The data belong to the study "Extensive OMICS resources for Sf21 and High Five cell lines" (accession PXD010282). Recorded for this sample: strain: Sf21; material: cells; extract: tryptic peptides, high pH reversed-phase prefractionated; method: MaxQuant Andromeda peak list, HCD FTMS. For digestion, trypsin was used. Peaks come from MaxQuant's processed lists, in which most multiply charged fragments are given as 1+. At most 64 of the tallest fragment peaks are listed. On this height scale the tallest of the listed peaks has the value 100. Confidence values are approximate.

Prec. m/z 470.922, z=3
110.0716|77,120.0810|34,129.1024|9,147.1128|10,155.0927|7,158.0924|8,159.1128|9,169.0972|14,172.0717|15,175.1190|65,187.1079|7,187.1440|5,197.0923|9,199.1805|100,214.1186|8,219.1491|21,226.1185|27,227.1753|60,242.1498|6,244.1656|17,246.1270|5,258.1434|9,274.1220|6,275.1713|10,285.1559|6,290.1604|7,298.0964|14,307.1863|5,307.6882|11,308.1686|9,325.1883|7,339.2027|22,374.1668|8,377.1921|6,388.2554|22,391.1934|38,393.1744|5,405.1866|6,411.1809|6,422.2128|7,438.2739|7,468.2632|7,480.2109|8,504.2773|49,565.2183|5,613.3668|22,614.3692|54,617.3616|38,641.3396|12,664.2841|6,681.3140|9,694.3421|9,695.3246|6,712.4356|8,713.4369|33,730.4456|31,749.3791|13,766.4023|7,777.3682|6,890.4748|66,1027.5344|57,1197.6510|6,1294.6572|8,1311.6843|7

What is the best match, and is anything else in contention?
VNGLHC(cam)ILITDR, very strong, 99%

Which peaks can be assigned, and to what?
110.0716: imm H
158.0924: y1-NH3
172.0717: NG internal
175.1190: y1
197.0923: b2-NH3
199.1805: IL-CO internal
214.1186: b2
227.1753: IL internal
246.1270: C(cam)I-CO internal
274.1220: C(cam)I internal
285.1559: NGL internal
298.0964: HC(cam) internal
374.1668: y3-NH3
391.1934: y3
411.1809: LHC(cam) internal
422.2128: NGLH internal
504.2773: y4
617.3616: y5
664.2841: b6-NH3
681.3140: b6
712.4356: y6-H2O
730.4456: y6
777.3682: b7-NH3
890.4748: y7
1027.5344: y8
1197.6510: y10
1294.6572: y11-NH3
1311.6843: y11